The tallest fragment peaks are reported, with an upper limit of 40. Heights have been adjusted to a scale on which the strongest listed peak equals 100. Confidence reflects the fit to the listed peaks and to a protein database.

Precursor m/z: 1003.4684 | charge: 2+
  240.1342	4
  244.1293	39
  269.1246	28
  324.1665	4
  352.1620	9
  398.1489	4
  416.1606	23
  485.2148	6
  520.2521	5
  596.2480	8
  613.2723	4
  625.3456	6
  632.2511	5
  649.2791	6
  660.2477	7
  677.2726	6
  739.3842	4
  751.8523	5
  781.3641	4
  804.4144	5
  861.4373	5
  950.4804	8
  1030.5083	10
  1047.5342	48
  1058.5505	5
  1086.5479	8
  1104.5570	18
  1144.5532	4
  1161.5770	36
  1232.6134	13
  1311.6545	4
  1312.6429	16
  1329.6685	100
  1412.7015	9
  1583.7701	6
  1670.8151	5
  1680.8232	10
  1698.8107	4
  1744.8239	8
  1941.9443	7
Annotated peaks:
mz,ion
1329.6685,y14+
1047.5342,y10+
244.1293,y2+
1161.5770,y12+
269.1246,internal PGN
416.1606,internal PGNM(ox)
1104.5570,y11+
1312.6429,y14-NH3+
1232.6134,y13+
1680.8232,y18-CH4SO+
1030.5083,y10-NH3+
1412.7015,y15-CH4SO+
950.4804,y9+
1744.8239,y18+
660.2477,b7-NH3+
625.3456,y6+
649.2791,a7+
677.2726,b7+
1583.7701,y17-CH4SO+
739.3842,y7+
1698.8107,b19-CH4SO+
613.2723,b7-CH4SO+
1144.5532,y12-NH3+
781.3641,b9-CH4SO+
Possible peptides:
1. GGFPGNM(ox)PAGGPPNNRGPAPQ (0.98)
Modifications: oxidation on M7
Elemental formula: C85H128N28O27S
Calculated monoisotopic mass: 2004.9224 Da
Error: -0.1 ppm
Bond coverage: 10 of 20
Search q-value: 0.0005
Protein match: Heterogeneous nuclear ribonucleoprotein K homolog (hrpk-1, P91277)
Position in protein: 220-240
Taxon: Caenorhabditis elegans
Measured neutral mass: 2004.922 Da
Stretches of unproven order: G1-F3, P4-M7, P13-N14, R16-A19, P20-Q21

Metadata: Taxon: Caenorhabditis elegans. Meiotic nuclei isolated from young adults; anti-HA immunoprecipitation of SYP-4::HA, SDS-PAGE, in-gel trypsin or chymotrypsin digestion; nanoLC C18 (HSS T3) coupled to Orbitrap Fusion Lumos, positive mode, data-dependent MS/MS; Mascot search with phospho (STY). The sample: strain: syp-4::ha(ie29); gfp::cosa-1(meIs8); genotype: HA-tagged SYP-4, GFP-tagged COSA-1; material: meiotic nuclei from germline; time: young adult (48 hours after L1); medium: peptone-enriched nematode growth medium with E. coli OP50; treatment: bait: anti-HA antibody (SYP-4::HA); extract: anti-HA immunoprecipitation, in-gel digestion. The digestion used chymotrypsin.